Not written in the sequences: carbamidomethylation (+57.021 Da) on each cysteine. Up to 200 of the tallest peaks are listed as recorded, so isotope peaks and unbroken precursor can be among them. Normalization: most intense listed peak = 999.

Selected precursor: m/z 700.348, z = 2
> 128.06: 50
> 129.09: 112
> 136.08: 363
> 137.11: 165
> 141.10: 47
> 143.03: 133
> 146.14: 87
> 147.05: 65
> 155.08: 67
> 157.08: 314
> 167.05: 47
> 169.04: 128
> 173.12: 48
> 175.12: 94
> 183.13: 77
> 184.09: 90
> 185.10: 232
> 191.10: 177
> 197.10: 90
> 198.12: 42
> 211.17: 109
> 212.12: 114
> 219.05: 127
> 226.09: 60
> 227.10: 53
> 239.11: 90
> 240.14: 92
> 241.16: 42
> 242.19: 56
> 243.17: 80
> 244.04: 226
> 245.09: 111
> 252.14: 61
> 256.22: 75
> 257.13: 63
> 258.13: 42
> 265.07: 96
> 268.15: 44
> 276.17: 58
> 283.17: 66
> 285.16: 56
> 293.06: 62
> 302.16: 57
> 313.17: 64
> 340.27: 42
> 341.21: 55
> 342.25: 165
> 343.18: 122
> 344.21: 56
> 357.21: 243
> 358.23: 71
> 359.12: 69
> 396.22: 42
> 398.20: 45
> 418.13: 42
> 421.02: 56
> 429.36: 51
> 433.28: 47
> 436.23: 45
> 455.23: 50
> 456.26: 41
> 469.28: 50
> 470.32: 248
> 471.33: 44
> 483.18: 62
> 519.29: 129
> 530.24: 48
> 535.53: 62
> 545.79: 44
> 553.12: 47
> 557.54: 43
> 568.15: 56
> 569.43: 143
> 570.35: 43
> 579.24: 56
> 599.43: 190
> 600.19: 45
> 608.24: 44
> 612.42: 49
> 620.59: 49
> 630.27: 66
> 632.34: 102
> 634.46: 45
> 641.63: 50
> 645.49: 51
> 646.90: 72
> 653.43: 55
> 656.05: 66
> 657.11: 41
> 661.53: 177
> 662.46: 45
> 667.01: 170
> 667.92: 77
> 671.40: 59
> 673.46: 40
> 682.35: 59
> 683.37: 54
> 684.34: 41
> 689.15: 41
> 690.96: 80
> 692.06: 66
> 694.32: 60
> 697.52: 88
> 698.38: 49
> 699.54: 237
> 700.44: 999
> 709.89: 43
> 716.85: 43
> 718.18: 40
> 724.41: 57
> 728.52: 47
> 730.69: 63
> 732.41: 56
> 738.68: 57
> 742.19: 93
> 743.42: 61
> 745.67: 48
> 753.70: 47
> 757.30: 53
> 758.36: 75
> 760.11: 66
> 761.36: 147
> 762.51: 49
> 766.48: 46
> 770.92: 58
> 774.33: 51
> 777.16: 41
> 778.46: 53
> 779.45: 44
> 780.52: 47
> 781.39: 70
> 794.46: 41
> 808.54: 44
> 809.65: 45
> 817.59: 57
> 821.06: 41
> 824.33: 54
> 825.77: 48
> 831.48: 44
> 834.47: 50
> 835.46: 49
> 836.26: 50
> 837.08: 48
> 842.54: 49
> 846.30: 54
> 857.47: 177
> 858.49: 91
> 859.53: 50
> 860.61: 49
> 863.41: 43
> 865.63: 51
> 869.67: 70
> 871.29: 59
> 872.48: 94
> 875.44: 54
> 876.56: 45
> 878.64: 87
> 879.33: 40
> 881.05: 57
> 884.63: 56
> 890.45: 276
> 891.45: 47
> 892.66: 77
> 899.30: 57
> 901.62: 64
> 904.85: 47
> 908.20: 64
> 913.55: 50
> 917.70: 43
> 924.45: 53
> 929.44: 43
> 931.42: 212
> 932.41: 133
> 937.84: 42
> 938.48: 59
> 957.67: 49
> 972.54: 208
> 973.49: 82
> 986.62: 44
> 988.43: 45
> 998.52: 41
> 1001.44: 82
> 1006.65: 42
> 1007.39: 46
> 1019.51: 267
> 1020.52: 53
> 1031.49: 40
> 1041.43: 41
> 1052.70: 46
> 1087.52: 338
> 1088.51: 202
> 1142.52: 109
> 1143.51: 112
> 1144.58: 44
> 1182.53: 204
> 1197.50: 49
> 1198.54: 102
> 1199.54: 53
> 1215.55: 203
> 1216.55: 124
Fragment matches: y2+ 256.22 | y3+ 357.21 | y4+ 470.32 | y5+ 569.43 | y6+ 697.52 | y7+ 857.47 | y8+ 972.54 | y9+ 1087.52 | y10+ 1215.55 | b3+ 313.17 | a2+ 157.08 | a3+ 285.16 | y1+ or b2+ 185.10 | b11-NH3+ or y10-NH3+ 1198.54 | y3+ isotope 358.23 | y4+ isotope 471.33 | y5+ isotope 570.35 | y6+ isotope 698.38 | y7+ isotope 858.49 | y8+ isotope 973.49 | y9+ isotope 1088.51 | y10+ isotope 1216.55
Shortlist:
- AIQDDCQVITAR[Label:13C(6)15N(4)] | 0.99
Modified residues: a heavy SILAC label on R12; Calculated mass: 1398.6801 Da; Neutral mass: 1398.681 Da; Residues whose order the peaks leave open: A1-I2, A11-R12

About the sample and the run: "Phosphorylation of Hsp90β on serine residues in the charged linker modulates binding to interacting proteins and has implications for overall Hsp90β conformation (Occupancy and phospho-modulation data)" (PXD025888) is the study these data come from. The sample was taken from Homo sapiens. The peptides were measured on Orbitrap Fusion. Fragment tolerance: 0.5 m/z.